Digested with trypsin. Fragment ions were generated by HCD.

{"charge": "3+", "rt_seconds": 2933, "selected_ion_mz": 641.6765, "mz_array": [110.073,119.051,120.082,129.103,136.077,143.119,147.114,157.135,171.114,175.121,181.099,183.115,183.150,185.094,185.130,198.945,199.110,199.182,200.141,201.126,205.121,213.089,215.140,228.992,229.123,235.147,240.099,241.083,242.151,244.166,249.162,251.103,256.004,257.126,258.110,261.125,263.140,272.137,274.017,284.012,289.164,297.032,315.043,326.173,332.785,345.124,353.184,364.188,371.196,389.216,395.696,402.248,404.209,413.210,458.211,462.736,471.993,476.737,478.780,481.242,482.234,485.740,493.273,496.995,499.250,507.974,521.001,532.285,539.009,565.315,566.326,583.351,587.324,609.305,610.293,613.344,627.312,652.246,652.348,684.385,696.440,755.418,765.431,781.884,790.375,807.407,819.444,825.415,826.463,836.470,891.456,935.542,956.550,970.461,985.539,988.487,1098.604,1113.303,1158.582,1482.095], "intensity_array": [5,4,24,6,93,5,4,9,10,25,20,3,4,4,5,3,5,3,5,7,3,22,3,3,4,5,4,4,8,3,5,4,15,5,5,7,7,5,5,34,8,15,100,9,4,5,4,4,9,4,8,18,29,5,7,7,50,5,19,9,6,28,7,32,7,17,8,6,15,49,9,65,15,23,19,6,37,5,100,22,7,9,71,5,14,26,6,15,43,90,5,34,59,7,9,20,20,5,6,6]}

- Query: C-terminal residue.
  That is arginine (R).

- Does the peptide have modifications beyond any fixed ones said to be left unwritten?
  No.

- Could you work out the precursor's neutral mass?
  1922.008 Da = 3 × (m/z − 1.00728).

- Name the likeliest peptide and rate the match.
  QELQQPTYVALSYINR
Confidence in the match: 99%

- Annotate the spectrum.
  y5 at 652.35, immonium Y at 136.08, y7 at 836.47, y6 at 765.43, y4 at 565.32, b5 at 627.31, y8 at 935.54, b7-H2O at 807.41, y1 at 175.12, b5-H2O at 609.31, b8 at 988.49, internal-PT-H2O at 181.10, y9 at 1098.60, b5-NH3 at 610.29, y3 at 402.25, b7 at 825.42, internal-VA at 171.11, internal-AL-CO at 157.14, b4-H2O at 481.24, b3 at 371.20, y2 at 289.16, internal-LQ at 242.15, b8-H2O at 970.46, b4 at 499.25, internal-LS at 201.13, internal-YV at 263.14, b10 at 1158.58, b4-NH3 at 482.23, internal-PTYVA at 532.29, y7-NH3 at 819.44, internal-QQ at 257.13, internal-YV-CO at 235.15, internal-PT at 199.11, y2-NH3 at 272.14, internal-AL at 185.13, b2 at 258.11, internal-VA-CO at 143.12, internal-TYV at 364.19, b3-H2O at 353.18, b2-H2O at 240.10, internal-SY at 251.10, b2-NH3 at 241.08, internal-LS-H2O at 183.12

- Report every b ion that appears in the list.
  b2, b3, b4, b5, b7, b8 and b10.

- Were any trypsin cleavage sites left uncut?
  None present.

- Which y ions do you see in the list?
  y1, y2, y3, y4, y5, y6, y7, y8 and y9.